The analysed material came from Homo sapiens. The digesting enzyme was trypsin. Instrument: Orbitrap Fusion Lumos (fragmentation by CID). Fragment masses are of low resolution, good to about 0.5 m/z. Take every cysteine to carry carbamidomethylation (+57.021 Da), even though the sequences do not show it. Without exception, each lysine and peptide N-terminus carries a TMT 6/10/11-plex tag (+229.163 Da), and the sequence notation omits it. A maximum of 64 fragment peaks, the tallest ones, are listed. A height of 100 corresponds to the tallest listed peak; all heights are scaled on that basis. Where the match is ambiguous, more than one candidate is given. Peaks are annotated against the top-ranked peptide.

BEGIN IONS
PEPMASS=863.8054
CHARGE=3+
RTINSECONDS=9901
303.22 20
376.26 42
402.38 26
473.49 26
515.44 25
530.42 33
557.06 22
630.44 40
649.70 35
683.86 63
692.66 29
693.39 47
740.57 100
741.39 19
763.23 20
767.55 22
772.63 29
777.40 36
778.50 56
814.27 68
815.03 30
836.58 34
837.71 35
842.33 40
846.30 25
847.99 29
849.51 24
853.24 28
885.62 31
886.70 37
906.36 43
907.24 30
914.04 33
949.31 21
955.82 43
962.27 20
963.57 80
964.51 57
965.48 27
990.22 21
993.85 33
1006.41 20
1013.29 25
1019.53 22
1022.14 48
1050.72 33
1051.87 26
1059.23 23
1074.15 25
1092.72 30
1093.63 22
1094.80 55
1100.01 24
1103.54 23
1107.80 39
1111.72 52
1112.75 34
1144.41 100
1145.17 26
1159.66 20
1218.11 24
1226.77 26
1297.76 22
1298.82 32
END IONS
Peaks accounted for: 303.22 is y2, 402.38 is y3, 515.44 is y4, 630.44 is y5, 649.70 is b10^2, 683.86 is b11-18^2, 693.39 is b11^2, 772.63 is b5, 777.40 is y6, 814.27 is b13^2, 842.33 is b14^2, 853.24 is y15^2, 885.62 is b6, 906.36 is y7, 963.57 is y8, 964.51 is y8 13C, 1092.72 is y9, 1093.63 is y9 13C, 1094.80 is b18^2, 1111.72 is b8, 1112.75 is b8 13C, 1144.41 is b19^2, 1226.77 is b9, 1297.76 is b10
Sequence: FNPLALLLDASLEGEFDLVQR, secure, 99%
Monoisotopic mass: 2588.4053 Da; Precursor error: -4.2 ppm; Explained intensity: 45%; Bonds covered: 14 of 20; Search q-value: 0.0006; Protein: Apoptosis-stimulating of p53 protein 1 (PPP1R13B, Q96KQ4); Protein positions: 886-906; Measured neutral mass: 2588.394 Da; Order taken from the database: F1-A5, Q20-R21